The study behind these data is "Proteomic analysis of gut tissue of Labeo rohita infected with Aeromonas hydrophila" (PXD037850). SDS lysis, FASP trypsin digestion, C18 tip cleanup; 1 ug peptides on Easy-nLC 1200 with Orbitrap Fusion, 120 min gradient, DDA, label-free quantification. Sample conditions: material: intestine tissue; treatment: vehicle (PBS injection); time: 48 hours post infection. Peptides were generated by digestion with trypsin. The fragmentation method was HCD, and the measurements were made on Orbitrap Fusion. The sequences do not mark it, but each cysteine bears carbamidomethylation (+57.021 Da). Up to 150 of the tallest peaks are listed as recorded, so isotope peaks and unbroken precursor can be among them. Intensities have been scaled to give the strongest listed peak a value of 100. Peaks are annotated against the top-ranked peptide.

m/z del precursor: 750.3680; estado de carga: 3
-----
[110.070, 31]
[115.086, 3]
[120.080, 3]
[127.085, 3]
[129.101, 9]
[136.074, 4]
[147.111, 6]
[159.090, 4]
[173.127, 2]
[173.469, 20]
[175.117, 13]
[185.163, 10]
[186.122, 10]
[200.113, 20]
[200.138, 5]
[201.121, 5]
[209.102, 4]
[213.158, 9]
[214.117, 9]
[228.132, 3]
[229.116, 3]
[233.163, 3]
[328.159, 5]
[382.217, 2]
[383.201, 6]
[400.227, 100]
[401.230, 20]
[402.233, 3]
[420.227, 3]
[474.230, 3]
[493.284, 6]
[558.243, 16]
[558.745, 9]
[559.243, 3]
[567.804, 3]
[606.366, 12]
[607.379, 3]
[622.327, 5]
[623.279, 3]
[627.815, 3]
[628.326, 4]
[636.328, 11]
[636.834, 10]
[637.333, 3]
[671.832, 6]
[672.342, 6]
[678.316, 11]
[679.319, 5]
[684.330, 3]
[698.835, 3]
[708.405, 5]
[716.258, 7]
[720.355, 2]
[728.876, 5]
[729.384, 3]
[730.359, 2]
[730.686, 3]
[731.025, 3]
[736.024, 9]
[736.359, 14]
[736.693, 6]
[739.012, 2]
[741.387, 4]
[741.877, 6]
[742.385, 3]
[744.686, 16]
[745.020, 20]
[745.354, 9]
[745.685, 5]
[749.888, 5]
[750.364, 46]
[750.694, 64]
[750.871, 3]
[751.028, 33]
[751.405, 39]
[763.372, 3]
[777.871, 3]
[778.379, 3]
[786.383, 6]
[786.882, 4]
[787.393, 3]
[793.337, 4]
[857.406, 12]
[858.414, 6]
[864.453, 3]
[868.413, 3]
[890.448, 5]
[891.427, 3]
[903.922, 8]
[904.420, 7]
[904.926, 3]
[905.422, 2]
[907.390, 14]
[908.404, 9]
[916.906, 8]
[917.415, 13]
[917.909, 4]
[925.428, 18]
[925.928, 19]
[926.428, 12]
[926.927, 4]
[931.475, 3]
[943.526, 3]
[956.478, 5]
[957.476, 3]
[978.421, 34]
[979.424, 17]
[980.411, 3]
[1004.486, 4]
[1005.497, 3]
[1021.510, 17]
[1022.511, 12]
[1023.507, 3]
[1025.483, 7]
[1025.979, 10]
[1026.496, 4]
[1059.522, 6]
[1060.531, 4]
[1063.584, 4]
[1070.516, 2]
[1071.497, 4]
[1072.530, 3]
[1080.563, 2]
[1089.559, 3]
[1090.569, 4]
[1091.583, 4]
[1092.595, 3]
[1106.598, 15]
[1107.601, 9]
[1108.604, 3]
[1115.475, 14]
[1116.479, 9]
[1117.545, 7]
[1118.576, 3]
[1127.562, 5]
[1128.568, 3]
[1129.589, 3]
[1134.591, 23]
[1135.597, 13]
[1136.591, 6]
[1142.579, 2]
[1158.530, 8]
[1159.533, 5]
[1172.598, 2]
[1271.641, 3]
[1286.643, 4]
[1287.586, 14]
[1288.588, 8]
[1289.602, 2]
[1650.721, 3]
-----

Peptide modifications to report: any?
Yes, the peptide bears carbamylation on the N-terminus.

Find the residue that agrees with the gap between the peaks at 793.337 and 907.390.
The interval measures 114.053 and matches asparagine (N), residue mass 114.043.

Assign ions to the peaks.
110.070: imm H
136.074: imm Y
159.090: imm W
175.117: y1
185.163: internal-VI-CO
200.113: b1
200.138: internal-NI-CO
209.102: internal-HA
213.158: internal-VI
228.132: internal-NI
382.217: y3-H2O
383.201: y3-NH3
400.227: y3
401.230: y3 iso1
402.233: y3 iso2
493.284: b4
558.243: y9++
558.745: y9++ iso1
559.243: y9++ iso2
567.804: b9++
606.366: b5
627.815: b10-NH3++
636.328: b10++
636.834: b10++ iso1
637.333: b10++ iso2
678.316: y5
679.319: y5 iso1
720.355: b12-NH3++
728.876: b12++
729.384: b12++ iso1
744.686: precursor-NH3+++
745.020: precursor-NH3+++ iso1
745.354: precursor-NH3+++ iso2
745.685: precursor-NH3+++ iso3
750.364: precursor+++
750.694: precursor+++ iso1
751.028: precursor+++ iso2
777.871: b13-NH3++
778.379: b13-NH3++ iso1
786.383: b13++
786.882: b13++ iso1
793.337: y6
890.448: b7-NH3
907.390: y7
916.906: b15-NH3++
917.415: b15-NH3++ iso1
917.909: b15-NH3++ iso2
925.428: b15++
925.928: b15++ iso1
926.428: b15++ iso2
926.927: b15++ iso3
978.421: y8
979.424: y8 iso1
1004.486: b8-NH3
1005.497: b8-NH3 iso1
1021.510: b8
1022.511: b8 iso1
1023.507: b8 iso2
1025.483: y17++
1025.979: y17++ iso1
1106.598: a9
1107.601: a9 iso1
1108.604: a9 iso2
1115.475: y9
1116.479: y9 iso1
1134.591: b9
1135.597: b9 iso1
1136.591: b9 iso2

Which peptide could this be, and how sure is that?
[Carbamyl]-RPPVIWDNIHANDYDPQR [0.85]

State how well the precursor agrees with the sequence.
+2.1 ppm, based on a calculated m/z of 750.3664.